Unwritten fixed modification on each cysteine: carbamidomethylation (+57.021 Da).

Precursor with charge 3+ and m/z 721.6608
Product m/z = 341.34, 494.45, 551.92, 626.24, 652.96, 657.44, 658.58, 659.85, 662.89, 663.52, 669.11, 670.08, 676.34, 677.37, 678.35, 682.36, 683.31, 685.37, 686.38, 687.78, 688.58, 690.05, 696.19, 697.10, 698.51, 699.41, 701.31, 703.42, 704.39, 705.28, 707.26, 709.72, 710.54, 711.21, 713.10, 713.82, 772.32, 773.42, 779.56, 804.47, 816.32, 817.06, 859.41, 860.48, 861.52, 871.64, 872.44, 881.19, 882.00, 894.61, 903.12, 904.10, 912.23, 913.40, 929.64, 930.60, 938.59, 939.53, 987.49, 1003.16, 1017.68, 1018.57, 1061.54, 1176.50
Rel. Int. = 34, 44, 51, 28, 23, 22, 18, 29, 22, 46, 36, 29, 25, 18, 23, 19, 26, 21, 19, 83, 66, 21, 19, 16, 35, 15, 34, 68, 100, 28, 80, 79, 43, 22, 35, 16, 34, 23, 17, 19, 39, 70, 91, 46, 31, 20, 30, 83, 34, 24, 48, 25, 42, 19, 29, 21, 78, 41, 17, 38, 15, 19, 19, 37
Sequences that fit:
#1 TGEDEGQKSEDKSSENTPPK [99%]
Mods: none | Theoretical neutral mass: 2161.9611 Da | Precursor mass error: -0.3 ppm | Bonds covered: 12 of 19 | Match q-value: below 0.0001 | Protein match: PAN2-PAN3 deadenylation complex catalytic subunit PAN2 (PAN2, K1PF10) | Protein positions: 712-731 | Taxon: Magallana gigas | Stretches of unproven order: T1-G2, G6-K8, S9-E10, N16-T17, P18-K20
Interpreted peaks: y3 = 341.34, y9++ = 494.45, y10++ = 551.92, y17+++ = 626.24, b12++ = 652.96, y12++ = 659.85, y18+++ = 669.11, y6 = 685.37, b13++ = 696.19, y7 = 772.32, b15++ = 804.47, y15++ = 816.32, y8 = 859.41, y8 iso1 = 860.48, y16++ = 881.19, b17++ = 912.23, y17-H2O++ = 929.64, y17++ = 938.59, y9 = 987.49, y18++ = 1003.16, b10 = 1061.54, b11 = 1176.50

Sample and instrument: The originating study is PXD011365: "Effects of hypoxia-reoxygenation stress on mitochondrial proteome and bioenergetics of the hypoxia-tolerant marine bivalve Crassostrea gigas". Biological source: Magallana gigas. The sample: material: gill mitochondria; extract: phosphoprotein-enriched mitochondrial proteins. Enzyme used for proteolysis: trypsin. MS2 resolution: low (0.5 m/z tolerance).